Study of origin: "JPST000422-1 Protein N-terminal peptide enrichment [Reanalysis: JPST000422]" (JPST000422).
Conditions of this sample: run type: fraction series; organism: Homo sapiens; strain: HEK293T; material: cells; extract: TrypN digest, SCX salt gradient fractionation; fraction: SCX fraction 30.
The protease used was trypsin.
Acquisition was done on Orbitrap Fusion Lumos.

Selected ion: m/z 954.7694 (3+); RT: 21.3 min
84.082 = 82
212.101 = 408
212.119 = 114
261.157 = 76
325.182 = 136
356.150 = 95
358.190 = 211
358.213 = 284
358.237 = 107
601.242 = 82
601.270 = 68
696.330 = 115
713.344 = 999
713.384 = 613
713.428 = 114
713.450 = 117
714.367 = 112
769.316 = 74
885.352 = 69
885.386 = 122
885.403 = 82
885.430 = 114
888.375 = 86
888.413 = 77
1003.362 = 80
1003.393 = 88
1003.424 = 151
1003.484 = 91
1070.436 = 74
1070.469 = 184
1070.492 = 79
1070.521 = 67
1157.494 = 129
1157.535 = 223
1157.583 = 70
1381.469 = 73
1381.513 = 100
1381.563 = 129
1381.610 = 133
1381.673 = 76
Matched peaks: 261.157 is y_2 +NK; 358.213 is y_3 +P; 713.344 is y_7; 885.403 is y_9 +GD; 1070.492 is y_11 +GQ; 1157.535 is y_12 +S; 601.270 is b_5; 888.375 is b_7 +TW; 1003.424 is b_8 +D; 1381.563 is b_11 +YTN; 696.330 is y_7-NH3; 84.082 is imm. K-NH3
Peptide: KNDQDTWDYTNPNLSGQGDPGSNPNK
Conf.: 90%
PTMs: none; Formula: C119H176N36O47; Calculated monoisotopic mass: 2861.2489 Da; Precursor error: +13.1 ppm; Neutral mass: 2861.286 Da; Peptide ends: one end was not made by the enzyme